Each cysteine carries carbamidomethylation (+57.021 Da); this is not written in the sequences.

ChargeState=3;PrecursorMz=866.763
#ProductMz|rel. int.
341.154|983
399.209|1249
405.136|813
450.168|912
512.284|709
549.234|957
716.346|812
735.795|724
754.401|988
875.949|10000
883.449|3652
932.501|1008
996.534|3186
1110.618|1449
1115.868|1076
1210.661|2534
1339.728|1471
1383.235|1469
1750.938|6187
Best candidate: DGYNVEGLPENAETLIEEIIHDK
Confidence: high, 90%
PTMs: none
Matched intensity: 63%
Cleavages seen: 10 of 22
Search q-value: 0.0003
Observed mass: 2597.267 Da
Stretches of unproven order: D1-N4, E6-G7, P9-A12, T14-L15, E18-I19, I20-K23
What each peak is:
450.17  b4
512.28  y4
549.23  b5
754.40  y6
875.95  y15^2+
883.45  y7
932.50  y16^2+
996.53  y8
1210.66  y10
1339.73  y11

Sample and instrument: The biological source of the sample is Arabidopsis thaliana. The digesting enzyme was trypsin. Instrument for these spectra: Q Exactive.